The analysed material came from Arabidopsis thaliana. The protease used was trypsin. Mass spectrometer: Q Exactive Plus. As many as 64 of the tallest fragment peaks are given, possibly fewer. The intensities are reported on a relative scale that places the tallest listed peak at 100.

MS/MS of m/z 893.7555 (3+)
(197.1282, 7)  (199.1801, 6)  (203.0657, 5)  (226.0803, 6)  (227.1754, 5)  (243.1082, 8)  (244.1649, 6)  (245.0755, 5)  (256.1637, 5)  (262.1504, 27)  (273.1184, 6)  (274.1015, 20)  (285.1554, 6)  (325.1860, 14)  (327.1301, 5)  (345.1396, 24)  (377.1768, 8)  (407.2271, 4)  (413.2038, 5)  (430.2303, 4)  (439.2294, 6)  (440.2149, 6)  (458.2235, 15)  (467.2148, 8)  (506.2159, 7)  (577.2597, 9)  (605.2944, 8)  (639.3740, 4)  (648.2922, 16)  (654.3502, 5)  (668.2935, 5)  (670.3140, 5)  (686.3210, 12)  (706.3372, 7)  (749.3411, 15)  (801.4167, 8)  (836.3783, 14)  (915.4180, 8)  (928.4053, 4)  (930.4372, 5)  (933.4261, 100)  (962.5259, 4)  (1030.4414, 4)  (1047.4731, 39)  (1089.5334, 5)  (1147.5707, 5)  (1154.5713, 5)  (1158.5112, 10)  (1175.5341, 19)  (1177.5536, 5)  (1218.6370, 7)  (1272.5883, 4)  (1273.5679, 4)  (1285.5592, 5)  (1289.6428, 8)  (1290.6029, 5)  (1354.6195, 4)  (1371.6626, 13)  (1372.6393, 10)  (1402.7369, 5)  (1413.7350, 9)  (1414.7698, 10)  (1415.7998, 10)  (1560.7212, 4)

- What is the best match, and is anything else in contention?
  SDAALFTLEEGSSPVQNPSTAAEDSR [secure, 99%]

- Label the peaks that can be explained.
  {"197.1282": "PV internal", "203.0657": "b2", "243.1082": "QN internal", "245.0755": "ED internal", "256.1637": "AAL internal", "262.1504": "y2", "274.1015": "b3", "325.1860": "PVQ internal", "327.1301": "b4-H2O", "345.1396": "b4", "377.1768": "y3", "430.2303": "a5", "439.2294": "PVQN internal", "440.2149": "b5-H2O", "458.2235": "b5", "467.2148": "y9(2+)", "506.2159": "y4", "577.2597": "y5", "605.2944": "b6", "648.2922": "y6", "686.3210": "y13(2+)", "706.3372": "b7", "749.3411": "y7", "801.4167": "b8-H2O", "836.3783": "y8", "915.4180": "y9-H2O", "933.4261": "y9", "1030.4414": "y10-NH3", "1047.4731": "y10", "1158.5112": "y11-NH3", "1175.5341": "y11", "1290.6029": "b13-H2O", "1354.6195": "y13-NH3", "1371.6626": "y13"}